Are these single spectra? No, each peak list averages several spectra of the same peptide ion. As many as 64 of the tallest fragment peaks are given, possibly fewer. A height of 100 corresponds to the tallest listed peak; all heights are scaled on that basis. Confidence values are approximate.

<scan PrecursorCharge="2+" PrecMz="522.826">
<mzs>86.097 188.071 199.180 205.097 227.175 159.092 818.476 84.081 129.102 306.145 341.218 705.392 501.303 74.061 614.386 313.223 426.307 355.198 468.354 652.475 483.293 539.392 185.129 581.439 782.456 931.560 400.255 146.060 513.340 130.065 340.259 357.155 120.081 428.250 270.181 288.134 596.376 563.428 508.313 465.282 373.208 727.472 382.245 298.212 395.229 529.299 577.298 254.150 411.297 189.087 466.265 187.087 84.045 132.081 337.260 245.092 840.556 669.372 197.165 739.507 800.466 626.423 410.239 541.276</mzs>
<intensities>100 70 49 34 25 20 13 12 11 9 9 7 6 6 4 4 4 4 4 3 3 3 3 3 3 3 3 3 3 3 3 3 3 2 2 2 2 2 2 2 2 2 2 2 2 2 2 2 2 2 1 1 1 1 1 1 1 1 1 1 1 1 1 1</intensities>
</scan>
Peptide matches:
1. ILIKLASTW, firm
Modified residues: none
Formula: C51H85N11O12
Bond coverage: 8 of 8
Assigned peaks:
| m/z | ion |
|---|---|
| 86.097 | imm. L/I |
| 199.180 | a2 |
| 205.097 | y1 |
| 227.175 | b2 |
| 159.092 | imm. W |
| 818.476 | y7 |
| 84.081 | imm. K-NH3 |
| 306.145 | y2 |
| 705.392 | y6 |
| 74.061 | imm. T |
| 313.223 | internal KLA |
| 426.307 | internal IKLA |
| 468.354 | b4 |
| 652.475 | b6 |
| 185.129 | internal LA |
| 581.439 | b5 |
| 931.560 | y8 |
| 400.255 | internal KLAS |
| 340.259 | b3 |
| 288.134 | y2-H2O |
| 563.428 | b5-H2O |
| 373.208 | internal LAST |
| 577.298 | y5 |
| 189.087 | internal ST |
| 187.087 | y1-H2O |
| 840.556 | b8 |
| 739.507 | b7 |
| 800.466 | y7-H2O |

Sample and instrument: The analysed material came from Escherichia coli. Precursors were fragmented using HCD.